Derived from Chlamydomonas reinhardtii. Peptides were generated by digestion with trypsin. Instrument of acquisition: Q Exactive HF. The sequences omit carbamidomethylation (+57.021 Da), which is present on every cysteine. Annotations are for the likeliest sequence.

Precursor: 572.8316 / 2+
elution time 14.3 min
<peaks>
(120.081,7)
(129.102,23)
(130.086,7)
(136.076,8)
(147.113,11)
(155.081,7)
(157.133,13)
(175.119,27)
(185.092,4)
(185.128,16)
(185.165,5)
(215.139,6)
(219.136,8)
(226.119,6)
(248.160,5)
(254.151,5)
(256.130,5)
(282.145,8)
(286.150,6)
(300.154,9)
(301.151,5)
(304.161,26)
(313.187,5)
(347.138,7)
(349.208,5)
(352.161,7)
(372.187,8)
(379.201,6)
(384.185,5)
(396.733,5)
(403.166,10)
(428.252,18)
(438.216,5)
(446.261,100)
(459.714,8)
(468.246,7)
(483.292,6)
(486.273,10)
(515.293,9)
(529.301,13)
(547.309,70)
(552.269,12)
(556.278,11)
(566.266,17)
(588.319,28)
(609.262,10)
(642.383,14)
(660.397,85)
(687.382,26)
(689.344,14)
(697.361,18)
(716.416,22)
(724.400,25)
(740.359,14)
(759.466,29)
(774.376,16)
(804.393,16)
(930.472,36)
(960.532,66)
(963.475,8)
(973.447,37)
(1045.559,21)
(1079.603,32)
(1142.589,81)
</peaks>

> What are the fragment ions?
147.113 [y1 +K] | 248.160 [y2 +T] | 349.208 [y3 +T] | 446.261 [y4 +P] | 547.309 [y5 +T] | 660.397 [y6 +I] | 759.466 [y7 +V] | 960.532 [y9 +SN] | 185.128 [b2 +LA] | 129.102 [y1-H2O] | 130.086 [y1-NH3] | 428.252 [y4-H2O] | 529.301 [y5-H2O] | 642.383 [y6-H2O] | 254.151 [b3-H2O] | 468.246 [b5-NH3] | 157.133 [a2] | 282.145 [internal TPT-H2O] | 300.154 [internal TPT] | 301.151 [internal SNV] | 372.187 [internal ASNV]

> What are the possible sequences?
LASNVITPTTK
Match probability: 99%

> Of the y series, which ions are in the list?
y1, y2, y3, y4, y5, y6, y7 and y9.

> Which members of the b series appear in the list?
b2.